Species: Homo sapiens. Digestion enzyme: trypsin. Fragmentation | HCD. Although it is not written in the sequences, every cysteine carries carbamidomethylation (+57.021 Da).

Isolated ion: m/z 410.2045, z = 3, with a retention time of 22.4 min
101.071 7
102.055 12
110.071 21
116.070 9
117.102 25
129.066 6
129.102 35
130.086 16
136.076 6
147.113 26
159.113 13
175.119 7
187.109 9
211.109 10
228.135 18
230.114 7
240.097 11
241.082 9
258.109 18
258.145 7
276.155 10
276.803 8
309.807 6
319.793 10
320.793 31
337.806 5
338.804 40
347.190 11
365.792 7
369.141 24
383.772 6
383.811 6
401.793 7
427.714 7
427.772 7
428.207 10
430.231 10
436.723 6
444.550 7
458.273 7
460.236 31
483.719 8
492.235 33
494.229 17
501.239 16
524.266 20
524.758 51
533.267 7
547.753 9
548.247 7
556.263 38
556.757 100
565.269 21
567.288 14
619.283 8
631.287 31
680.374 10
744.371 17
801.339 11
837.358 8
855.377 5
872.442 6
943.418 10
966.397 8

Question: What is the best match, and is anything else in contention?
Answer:
- VQEQLHM[Oxidation]AEK	99%

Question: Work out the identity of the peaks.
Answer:
Q immonium	101.071
E immonium	102.055
H immonium	110.071
y1-18	129.102
y1-17	130.086
y1	147.113
b2-17	211.109
b2	228.135
int QE-28	230.114
int QE-18	240.097
int QE	258.109
y2-18	258.145
y2	276.155
y3	347.190
y7-18(2+)	427.714
y7-17(2+)	428.207
y4-64	430.231
y7(2+)	436.723
y8-18(2+)	492.235
y4	494.229
y8(2+)	501.239
y9-64(2+)	533.267
y9-18(2+)	556.263
y9-17(2+)	556.757
y9(2+)	565.269
y5-64	567.288
y5	631.287
y6-64	680.374
y6	744.371

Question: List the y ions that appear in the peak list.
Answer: y1, y2, y3, y4, y5, y6, y7, y8 and y9.

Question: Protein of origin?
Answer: Leucine zipper transcription factor-like protein 1 (LZTFL1, Q9NQ48), residues 250 to 259.

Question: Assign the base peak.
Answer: The annotation at m/z 556.757 is y9-17(2+), which stands for the last 9 residues (QEQLHMAEK), charge 2+ after loss of ammonia.